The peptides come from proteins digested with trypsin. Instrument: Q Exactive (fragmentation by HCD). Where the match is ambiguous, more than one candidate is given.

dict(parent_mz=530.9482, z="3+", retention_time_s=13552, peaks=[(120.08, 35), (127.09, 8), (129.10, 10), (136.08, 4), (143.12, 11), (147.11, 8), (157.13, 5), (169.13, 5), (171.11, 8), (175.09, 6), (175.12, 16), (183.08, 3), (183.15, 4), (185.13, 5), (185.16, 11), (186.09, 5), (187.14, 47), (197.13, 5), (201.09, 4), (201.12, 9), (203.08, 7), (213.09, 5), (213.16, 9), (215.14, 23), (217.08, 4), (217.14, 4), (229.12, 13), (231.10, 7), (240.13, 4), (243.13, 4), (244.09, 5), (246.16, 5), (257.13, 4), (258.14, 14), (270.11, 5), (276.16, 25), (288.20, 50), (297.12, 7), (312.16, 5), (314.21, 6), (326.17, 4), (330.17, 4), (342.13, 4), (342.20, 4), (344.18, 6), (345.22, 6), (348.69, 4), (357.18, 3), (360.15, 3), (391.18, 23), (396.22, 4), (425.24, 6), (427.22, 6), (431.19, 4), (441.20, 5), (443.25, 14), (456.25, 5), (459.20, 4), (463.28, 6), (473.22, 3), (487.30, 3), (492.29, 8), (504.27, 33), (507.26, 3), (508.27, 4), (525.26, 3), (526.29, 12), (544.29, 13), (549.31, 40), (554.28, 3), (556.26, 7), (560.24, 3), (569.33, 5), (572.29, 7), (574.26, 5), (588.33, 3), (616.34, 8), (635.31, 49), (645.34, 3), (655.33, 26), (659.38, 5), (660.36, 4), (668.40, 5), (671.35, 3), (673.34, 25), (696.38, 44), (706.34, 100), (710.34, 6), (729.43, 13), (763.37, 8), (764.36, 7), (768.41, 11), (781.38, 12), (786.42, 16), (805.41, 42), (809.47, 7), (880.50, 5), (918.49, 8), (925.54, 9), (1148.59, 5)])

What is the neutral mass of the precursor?
1589.823 Da [(m/z − 1.00728) × 3].

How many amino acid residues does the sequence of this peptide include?
The peptide has 14 residues.

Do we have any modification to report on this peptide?
No, there is none to report.

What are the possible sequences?
#1 TLVETEIVAMLDEK 0.99

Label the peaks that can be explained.
129.10 y1-H2O | 143.12 int VA-CO | 147.11 y1 | 171.11 int VA | 175.09 int AM-CO | 185.16 int LV-CO | 187.14 a2 | 197.13 b2-H2O | 201.12 int VE-CO | 203.08 int AM | 213.09 int ET-H2O | 213.16 int LV | 215.14 b2 | 229.12 int VE | 231.10 int ET | 243.13 int EI | 258.14 y2-H2O | 276.16 y2 | 312.16 int VET-H2O | 314.21 b3 | 326.17 int TEI-H2O | 330.17 int VET | 342.20 int LVE | 344.18 int TEI | 391.18 y3 | 425.24 b4-H2O | 431.19 int AMLD | 443.25 b4 | 459.20 int VETE | 473.22 int ETEI | 504.27 y4 | 526.29 b5-H2O | 544.29 b5 | 635.31 y5 | 645.34 a6 | 655.33 b6-H2O | 673.34 b6 | 706.34 y6 | 768.41 b7-H2O | 786.42 b7 | 805.41 y7 | 918.49 y8 | 1148.59 y10

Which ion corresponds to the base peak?
For m/z 706.34, the assignment is y6: the last 6 residues (AMLDEK), charge 1+.